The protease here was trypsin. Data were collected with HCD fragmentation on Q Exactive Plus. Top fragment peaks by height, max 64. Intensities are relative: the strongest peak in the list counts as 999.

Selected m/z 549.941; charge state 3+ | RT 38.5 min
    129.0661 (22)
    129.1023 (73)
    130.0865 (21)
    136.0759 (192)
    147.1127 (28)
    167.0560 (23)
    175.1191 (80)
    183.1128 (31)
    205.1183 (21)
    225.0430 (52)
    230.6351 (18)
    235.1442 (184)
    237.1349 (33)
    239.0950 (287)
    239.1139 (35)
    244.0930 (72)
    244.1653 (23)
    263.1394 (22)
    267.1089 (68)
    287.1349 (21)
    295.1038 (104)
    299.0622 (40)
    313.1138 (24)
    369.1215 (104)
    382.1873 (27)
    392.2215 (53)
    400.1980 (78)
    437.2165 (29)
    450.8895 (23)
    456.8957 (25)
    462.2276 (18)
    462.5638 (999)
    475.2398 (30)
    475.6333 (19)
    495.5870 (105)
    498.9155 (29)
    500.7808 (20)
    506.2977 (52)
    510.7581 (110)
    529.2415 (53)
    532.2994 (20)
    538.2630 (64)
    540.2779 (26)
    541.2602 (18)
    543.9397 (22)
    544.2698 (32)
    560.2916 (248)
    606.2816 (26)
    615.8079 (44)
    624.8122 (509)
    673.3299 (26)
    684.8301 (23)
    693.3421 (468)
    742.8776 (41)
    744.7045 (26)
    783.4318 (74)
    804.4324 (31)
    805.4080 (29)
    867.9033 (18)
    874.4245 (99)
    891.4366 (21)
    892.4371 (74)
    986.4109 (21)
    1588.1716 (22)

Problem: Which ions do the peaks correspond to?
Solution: 175.1191 [y1 +R], 230.6351 [y3^2+ +RE], 475.2398 [y8^2+], 510.7581 [y9^2+ +A], 560.2916 [y10^2+ +V], 624.8122 [y11^2+ +E], 693.3421 [y12^2+ +H], 462.5638 [y12^3+], 742.8776 [y13^2+ +V], 495.5870 [y13^3+], 263.1394 [b2 +YV], 400.1980 [b3 +H], 529.2415 [b4 +E], 287.1349 [y2-NH3], 673.3299 [y5-NH3], 615.8079 [y11-H2O^2+], 684.8301 [y12-NH3^2+], 382.1873 [b3-H2O], 235.1442 [a2], 543.9397 [precursor-H2O^3+], 544.2698 [precursor-NH3^3+], 237.1349 [int(VH)], 239.1139 [int(HE-CO)], 267.1089 [int(HE)], 437.2165 [int(HEVA)], 136.0759 [imm Y]

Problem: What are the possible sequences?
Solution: YVHEVASTATERER
Certainty: 0.99
Other possibilities: -